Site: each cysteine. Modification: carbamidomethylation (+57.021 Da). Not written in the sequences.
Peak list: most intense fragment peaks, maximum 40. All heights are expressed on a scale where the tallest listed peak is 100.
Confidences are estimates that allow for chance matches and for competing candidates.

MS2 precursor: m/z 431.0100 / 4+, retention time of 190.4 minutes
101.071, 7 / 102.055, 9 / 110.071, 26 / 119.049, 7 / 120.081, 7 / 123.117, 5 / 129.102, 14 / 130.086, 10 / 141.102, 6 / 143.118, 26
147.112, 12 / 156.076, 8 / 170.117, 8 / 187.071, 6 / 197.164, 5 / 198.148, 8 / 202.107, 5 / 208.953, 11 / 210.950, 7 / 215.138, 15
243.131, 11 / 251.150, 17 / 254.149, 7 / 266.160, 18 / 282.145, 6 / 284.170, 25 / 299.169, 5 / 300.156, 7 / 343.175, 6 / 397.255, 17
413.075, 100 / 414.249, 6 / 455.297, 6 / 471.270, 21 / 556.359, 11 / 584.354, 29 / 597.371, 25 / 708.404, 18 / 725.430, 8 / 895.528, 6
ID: KWVGILEGLQSILHK
Assignment confidence: 99%
Runners-up: none in contention
PTMs: none
Chemical formula: C81H133N21O20
Precursor mass error: +4.2 ppm
Matched intensity: 52%
Bonds covered: 9 of 14
Protein: Serine/threonine-protein kinase MRCK beta (CDC42BPB, Q9Y5S2)
Measured neutral mass: 1720.011 Da
Explained peaks:
101.071,imm. Q
102.055,imm. E
110.071,imm. H
129.102,y1-H2O
130.086,y1-NH3
147.112,y1
266.160,y2-H2O
282.145,int(LEG-H2O)
284.170,y2
299.169,int(GLQ)
300.156,int(LEG)
343.175,int(WVG)
397.255,y3
414.249,b3
471.270,b4
556.359,a5
584.354,b5
597.371,y5
708.404,y6-NH3
725.430,y6
895.528,y8

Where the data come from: The sample originates from Homo sapiens. Recorded for this sample: material: fibroblast cells; treatment: interleukin 1-beta; extract: nuclear protein fraction; method: data-dependent LC-MS/MS, Q Exactive, label-free. Protease for the digest: trypsin. Fragmentation method: HCD.